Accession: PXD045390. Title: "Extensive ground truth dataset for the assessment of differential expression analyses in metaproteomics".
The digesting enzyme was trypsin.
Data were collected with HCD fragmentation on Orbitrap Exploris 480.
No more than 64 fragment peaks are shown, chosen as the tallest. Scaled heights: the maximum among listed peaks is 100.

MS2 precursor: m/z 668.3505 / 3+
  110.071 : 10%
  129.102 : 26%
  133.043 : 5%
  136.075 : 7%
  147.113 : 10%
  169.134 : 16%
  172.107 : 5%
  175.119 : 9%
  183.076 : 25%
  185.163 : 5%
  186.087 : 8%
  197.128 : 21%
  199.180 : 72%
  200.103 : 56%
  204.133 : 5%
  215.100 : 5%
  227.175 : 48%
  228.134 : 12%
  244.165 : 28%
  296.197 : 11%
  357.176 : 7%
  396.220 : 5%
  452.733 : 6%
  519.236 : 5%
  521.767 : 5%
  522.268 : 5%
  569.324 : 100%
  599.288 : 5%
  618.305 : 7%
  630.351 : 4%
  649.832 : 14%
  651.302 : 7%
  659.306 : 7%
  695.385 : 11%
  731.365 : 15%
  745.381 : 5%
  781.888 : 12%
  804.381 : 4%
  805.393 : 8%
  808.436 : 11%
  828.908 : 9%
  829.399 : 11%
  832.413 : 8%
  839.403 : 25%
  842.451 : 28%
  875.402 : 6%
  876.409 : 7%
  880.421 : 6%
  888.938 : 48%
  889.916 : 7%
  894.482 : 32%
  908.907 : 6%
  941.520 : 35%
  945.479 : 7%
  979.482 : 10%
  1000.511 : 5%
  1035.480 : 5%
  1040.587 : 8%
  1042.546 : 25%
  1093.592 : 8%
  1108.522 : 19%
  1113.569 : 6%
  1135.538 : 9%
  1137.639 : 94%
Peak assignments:
H immonium: 110.071
y1: 175.119
b9^2+: 452.733
b11-H2O^2+: 521.767
b11-NH3^2+: 522.268
b7-NH3: 651.302
y10: 1000.511
b11-H2O: 1042.546
b12-H2O: 1113.569
Peptide matches: {"KAEPGNAVHVGAPM[Oxidation]PGVISR": 0.60, "LGEEAAAAKSLRESLASGDK": 0.10}
The evidence is split between these peptides.
Observed mass: 2002.030 Da
Likely also present: AQPVVFSAHGVPK (2+, m/z 668.87): y1 147.113, b2 200.103, y2 244.165, y7 695.385, y8 842.451, y9 941.520, y10 1040.587, y11 1137.639